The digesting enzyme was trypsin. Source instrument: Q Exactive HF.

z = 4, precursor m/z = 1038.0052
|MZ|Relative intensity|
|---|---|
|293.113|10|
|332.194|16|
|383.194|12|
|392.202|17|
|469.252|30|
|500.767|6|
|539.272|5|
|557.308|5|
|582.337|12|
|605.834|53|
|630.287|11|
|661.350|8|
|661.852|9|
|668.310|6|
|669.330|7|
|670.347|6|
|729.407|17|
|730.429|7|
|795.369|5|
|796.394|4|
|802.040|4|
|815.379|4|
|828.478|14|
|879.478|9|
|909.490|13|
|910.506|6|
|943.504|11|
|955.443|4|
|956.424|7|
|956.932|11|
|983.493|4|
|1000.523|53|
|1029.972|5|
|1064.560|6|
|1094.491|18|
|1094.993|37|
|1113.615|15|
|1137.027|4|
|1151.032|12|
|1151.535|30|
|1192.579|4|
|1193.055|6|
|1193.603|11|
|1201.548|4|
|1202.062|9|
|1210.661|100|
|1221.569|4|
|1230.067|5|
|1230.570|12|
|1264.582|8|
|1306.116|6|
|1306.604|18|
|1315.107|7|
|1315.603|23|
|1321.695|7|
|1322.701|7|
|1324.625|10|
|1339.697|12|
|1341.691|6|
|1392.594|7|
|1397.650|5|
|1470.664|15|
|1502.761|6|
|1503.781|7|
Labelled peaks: none
Putative peptide: none found